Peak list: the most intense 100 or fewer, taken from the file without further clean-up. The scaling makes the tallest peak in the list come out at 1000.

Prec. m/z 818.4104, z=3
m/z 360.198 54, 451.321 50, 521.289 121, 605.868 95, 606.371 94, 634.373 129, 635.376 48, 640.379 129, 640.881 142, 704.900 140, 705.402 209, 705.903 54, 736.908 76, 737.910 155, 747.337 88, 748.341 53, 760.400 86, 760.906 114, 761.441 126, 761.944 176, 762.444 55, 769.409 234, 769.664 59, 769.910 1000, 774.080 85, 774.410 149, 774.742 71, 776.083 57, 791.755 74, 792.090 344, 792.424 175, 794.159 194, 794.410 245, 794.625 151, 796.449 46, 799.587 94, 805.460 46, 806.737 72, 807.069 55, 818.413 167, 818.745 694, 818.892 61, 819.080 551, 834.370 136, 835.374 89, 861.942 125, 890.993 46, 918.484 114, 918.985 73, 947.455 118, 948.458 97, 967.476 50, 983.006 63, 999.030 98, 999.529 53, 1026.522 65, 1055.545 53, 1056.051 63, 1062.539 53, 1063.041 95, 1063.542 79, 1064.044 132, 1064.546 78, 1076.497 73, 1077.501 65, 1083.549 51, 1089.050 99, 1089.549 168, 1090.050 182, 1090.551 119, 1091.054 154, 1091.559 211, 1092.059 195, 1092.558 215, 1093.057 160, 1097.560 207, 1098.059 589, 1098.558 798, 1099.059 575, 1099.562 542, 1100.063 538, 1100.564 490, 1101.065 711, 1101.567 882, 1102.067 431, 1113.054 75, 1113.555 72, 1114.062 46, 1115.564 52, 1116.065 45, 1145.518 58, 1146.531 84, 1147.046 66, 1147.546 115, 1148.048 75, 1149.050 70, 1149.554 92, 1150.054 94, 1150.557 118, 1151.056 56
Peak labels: [(360.198, "y3 +NAR"), (747.337, "y7"), (834.370, "y8 +S"), (947.455, "y9 +I"), (1076.497, "y10 +E"), (521.289, "b2 +[TMTpro]-SE"), (634.373, "b3 +I"), (605.868, "b6²⁺ +SGK[TMTpro]"), (1145.518, "y11-H3PO4"), (640.379, "b7-H3PO4²⁺"), (704.900, "b8-H3PO4²⁺"), (761.441, "b9-H3PO4²⁺"), (1055.545, "b15-H3PO4²⁺"), (818.413, "parent³⁺"), (606.371, "b6²⁺+i"), (635.376, "b3+i"), (640.881, "b7-H3PO4²⁺+i"), (705.402, "b8-H3PO4²⁺+i"), (705.903, "b8-H3PO4²⁺+2i"), (748.341, "y7+i"), (761.944, "b9-H3PO4²⁺+i"), (762.444, "b9-H3PO4²⁺+2i"), (835.374, "y8+i"), (948.458, "y9+i"), (1056.051, "b15-H3PO4²⁺+i"), (1077.501, "y10+i")]
Best hit: [TMTpro]-SEISGK[TMTpro]S[Phospho]EISGNSENAR
Estimated confidence: 99%
Could also be: none
Formula: C85[13C]14H168N25[15N]4O40P
Calculated monoisotopic mass: 2452.2092 Da
Matched intensity: 15%
Cleavages seen: 8 of 16
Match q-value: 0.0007
Organism: Plasmodium falciparum
Observed mass: 2452.209 Da

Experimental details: Organism of origin: Plasmodium falciparum 3D7. Cleaved with trypsin. The fragmentation method was CID, and the measurements were made on Orbitrap Eclipse.